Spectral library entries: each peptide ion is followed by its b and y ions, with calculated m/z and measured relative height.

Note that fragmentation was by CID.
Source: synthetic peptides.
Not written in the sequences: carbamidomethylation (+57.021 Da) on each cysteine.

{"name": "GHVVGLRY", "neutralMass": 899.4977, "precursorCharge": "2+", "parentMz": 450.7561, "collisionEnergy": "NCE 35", "m_z": [182.081, 195.088, 197.116, 225.627, 294.156, 304.182, 338.182, 360.219, 393.224, 422.245, 508.288, 563.330, 607.356, 706.425, 719.431], "int": [420, 619, 160, 260, 719, 20, 110, 300, 240, 130, 430, 40, 999, 729, 140], "assignment": ["y1", "b2", "b4++", "b5++", "b3", "y5++", "y2", "b7++", "b4", "y7++", "y4", "b6", "y5", "y6", "b7"]}

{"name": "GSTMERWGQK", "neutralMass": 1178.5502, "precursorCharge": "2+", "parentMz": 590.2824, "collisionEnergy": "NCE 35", "m_z": [246.108, 275.171, 332.193, 337.690, 377.149, 402.212, 424.690, 453.200, 467.732, 506.192, 517.230, 518.272, 561.772, 662.293, 674.373, 803.416, 848.372, 905.393, 934.456, 1033.452, 1035.504], "int": [40, 30, 150, 20, 10, 30, 20, 20, 230, 30, 80, 999, 240, 300, 460, 330, 220, 180, 210, 579, 80], "assignment": ["b3", "y2", "y3", "y5++", "b4", "y6++", "b7++", "b8++", "y7++", "b5", "b9++", "y4", "y9++", "b6", "y5", "y6", "b7", "b8", "y7", "b9", "y8"]}

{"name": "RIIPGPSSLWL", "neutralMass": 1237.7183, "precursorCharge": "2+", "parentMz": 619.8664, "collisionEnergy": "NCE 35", "m_z": [270.192, 318.181, 383.277, 404.737, 431.265, 461.279, 480.329, 518.297, 537.351, 554.319, 605.329, 702.382, 721.436, 759.404, 808.468, 856.456, 921.552, 969.540, 1107.631], "int": [70, 90, 200, 10, 10, 40, 10, 20, 30, 999, 20, 20, 30, 10, 40, 300, 350, 60, 30], "assignment": ["b2", "y2", "b3", "b8++", "y3", "b9++", "b4", "y4", "b5", "b10++", "y5", "y6", "b7", "y7", "b8", "y8", "b9", "y9", "b10"]}

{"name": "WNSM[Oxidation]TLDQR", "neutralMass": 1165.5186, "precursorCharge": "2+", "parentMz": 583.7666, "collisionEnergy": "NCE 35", "m_z": [175.119, 301.130, 303.178, 388.162, 418.204, 433.705, 490.727, 531.289, 535.197, 632.336, 636.245, 749.329, 779.372, 864.356, 866.404, 980.447, 992.414], "int": [23, 250, 749, 45, 295, 91, 45, 114, 91, 182, 23, 68, 159, 431, 999, 136, 45], "assignment": ["y1", "b2", "y2", "b3", "y3", "y7++", "y8++", "y4", "b4", "y5", "b5", "b6", "y6", "b7", "y7", "y8", "b8"]}

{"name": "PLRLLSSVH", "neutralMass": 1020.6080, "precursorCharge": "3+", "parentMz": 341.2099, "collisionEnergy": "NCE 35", "m_z": [156.077, 171.592, 184.126, 211.144, 215.108, 240.668, 255.145, 271.650, 297.210, 367.245, 384.242, 406.243, 429.209, 433.777, 462.785, 480.329, 542.293, 593.413, 680.445, 767.477], "int": [440, 10, 30, 60, 40, 50, 50, 20, 240, 60, 60, 360, 310, 30, 999, 40, 30, 40, 10, 50], "assignment": ["y1", "y3++", "b3++", "b2", "y4++", "b4++", "y2", "y5++", "b5++", "b3", "b7++", "y7++", "y4", "b8++", "y8++", "b4", "y5", "b5", "b6", "b7"]}

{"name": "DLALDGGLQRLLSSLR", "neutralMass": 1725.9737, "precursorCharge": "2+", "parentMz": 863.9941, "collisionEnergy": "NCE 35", "m_z": [462.267, 575.351, 585.288, 600.365, 657.878, 688.435, 749.939, 806.481, 1039.553, 1265.721, 1552.869], "int": [20, 20, 10, 999, 20, 40, 10, 589, 10, 20, 20], "assignment": ["y4", "y5", "b6", "y11++", "y12++", "y6", "y14++", "y15++", "b10", "b12", "b15"]}

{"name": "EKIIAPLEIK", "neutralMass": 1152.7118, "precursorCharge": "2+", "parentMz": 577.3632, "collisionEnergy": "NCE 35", "m_z": [258.145, 260.197, 335.710, 371.229, 484.313, 512.842, 555.350, 599.376, 670.413, 783.497, 894.529, 896.582, 1007.614], "int": [143, 143, 48, 476, 190, 143, 95, 476, 761, 951, 143, 999, 48], "assignment": ["b2", "y2", "y6++", "b3", "b4", "y9++", "b5", "y5", "y6", "y7", "b8", "y8", "b9"]}

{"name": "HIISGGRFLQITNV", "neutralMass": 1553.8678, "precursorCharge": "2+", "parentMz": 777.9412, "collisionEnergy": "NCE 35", "m_z": [251.150, 333.177, 364.234, 446.261, 451.266, 491.285, 508.288, 524.301, 555.314, 574.320, 596.328, 611.856, 652.870, 662.380, 687.404, 709.412, 719.402, 721.410, 834.472, 868.479, 981.563, 990.573, 1047.595, 1104.616, 1109.621, 1191.648, 1222.705, 1304.732, 1323.753, 1417.816], "int": [110, 40, 40, 30, 30, 10, 20, 10, 220, 70, 10, 420, 20, 519, 40, 20, 999, 100, 20, 40, 190, 10, 30, 50, 180, 200, 200, 519, 40, 20], "assignment": ["b2", "y3", "b3", "y4", "b4", "b9++", "b5", "y9++", "b10++", "y5", "y11++", "b11++", "y12++", "b12++", "y6", "y13++", "b13++", "b7", "y7", "b8", "b9", "y8", "y9", "y10", "b10", "y11", "b11", "y12", "b12", "y13"]}

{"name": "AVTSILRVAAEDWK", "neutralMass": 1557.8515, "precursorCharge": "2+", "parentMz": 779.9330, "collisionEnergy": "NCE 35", "m_z": [333.192, 448.219, 577.262, 644.356, 648.299, 694.880, 706.880, 719.336, 741.462, 744.414, 818.404, 840.530, 911.567, 974.505, 982.604, 1087.589, 1111.647, 1200.674, 1226.674, 1287.706, 1388.753, 1412.753], "int": [330, 70, 40, 40, 90, 130, 20, 60, 70, 20, 40, 50, 170, 40, 100, 60, 210, 10, 999, 20, 20, 130], "assignment": ["y2", "y3", "y4", "y11++", "y5", "y12++", "b13++", "y6", "b7", "y13++", "y7", "b8", "b9", "y8", "b10", "y9", "b11", "y10", "b12", "y11", "y12", "b13"]}

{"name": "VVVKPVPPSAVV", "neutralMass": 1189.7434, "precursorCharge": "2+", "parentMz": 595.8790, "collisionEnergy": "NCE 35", "m_z": [199.144, 217.155, 298.213, 426.307, 452.287, 487.805, 496.811, 523.360, 537.340, 546.345, 569.329, 622.429, 765.451, 893.545, 903.566, 974.603, 992.614], "int": [10, 20, 20, 20, 30, 450, 50, 120, 999, 10, 180, 200, 60, 40, 20, 170, 40], "assignment": ["b2", "y2", "b3", "b4", "b9++", "b10++", "y10++", "b5", "b11++", "y11++", "y6", "b6", "y8", "y9", "b9", "b10", "y10"]}

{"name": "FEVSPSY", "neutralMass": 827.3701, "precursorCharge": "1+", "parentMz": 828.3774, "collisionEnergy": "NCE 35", "m_z": [269.113, 277.118, 366.166, 376.187, 453.198, 463.219, 552.266, 560.271, 647.304], "int": [70, 40, 999, 20, 330, 140, 120, 50, 250], "assignment": ["y2", "b2", "y3", "b3", "y4", "b4", "y5", "b5", "b6"]}

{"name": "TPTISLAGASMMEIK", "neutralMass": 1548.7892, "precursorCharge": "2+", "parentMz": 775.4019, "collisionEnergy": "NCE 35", "m_z": [260.197, 300.155, 389.239, 413.239, 500.271, 520.280, 525.770, 569.286, 613.356, 625.828, 651.320, 676.352, 684.393, 724.878, 738.352, 741.414, 809.390, 812.451, 866.411, 899.483, 937.448, 1030.524, 1050.532, 1137.564, 1161.564, 1250.648, 1290.607, 1351.696, 1403.691], "int": [44, 44, 88, 103, 73, 73, 29, 15, 176, 44, 118, 29, 264, 59, 411, 44, 176, 59, 999, 59, 691, 44, 309, 676, 73, 73, 118, 59, 147], "assignment": ["y2", "b3", "y3", "b4", "b5", "y4", "y10++", "y11++", "b6", "y12++", "y5", "y13++", "b7", "y14++", "y6", "b8", "y7", "b9", "y8", "b10", "y9", "b11", "y10", "y11", "b12", "y12", "b13", "y13", "b14"]}